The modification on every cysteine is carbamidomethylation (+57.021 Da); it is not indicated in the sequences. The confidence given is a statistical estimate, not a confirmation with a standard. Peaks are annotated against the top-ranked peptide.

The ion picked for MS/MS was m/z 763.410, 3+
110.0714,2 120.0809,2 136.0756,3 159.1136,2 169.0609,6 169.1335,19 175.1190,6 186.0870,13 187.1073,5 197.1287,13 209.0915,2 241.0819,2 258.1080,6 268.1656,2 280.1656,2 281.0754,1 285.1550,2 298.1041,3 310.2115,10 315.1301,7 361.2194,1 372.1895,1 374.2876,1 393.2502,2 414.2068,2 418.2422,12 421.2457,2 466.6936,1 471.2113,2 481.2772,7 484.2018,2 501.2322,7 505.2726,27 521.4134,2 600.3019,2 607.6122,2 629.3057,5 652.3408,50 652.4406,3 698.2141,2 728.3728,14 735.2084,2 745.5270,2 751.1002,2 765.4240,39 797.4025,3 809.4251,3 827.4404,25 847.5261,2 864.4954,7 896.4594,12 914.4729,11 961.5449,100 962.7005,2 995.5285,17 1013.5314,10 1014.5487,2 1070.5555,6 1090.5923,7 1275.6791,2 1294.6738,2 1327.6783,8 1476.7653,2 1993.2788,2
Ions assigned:
961.54,y9
652.34,y6
765.42,y7
505.27,y5
827.44,b7
169.13,int(PV-CO)
995.53,b9-H2O
728.37,b6
197.13,int(PV)
186.09,int(GQ)
896.46,b8-H2O
418.24,y4
914.47,b8
310.21,int(PVL)
1013.53,b9
1327.68,b12
315.13,int(GQE)
864.50,y8
1090.59,y10
481.28,y9++
258.11,int(QE)
1070.56,b10
175.12,y1
187.11,int(VS)
629.31,b5
136.08,Imm-Y
809.43,b7-H2O
120.08,Imm-F
285.16,int(VGQ)
1275.68,y12
110.07,Imm-H
159.11,int(VS-CO)
372.19,int(SVGQ)
361.22,y3
Best candidate: YLHSQVVSVGQEPVLFSGSVR - highly likely, 90%
Calculated monoisotopic mass: 2287.1961 Da
Intensity explained: 87%
Cleavages seen: 15 of 20
Precursor neutral mass: 2287.208 Da

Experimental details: Species of origin: Homo sapiens. Peptides were fragmented with HCD.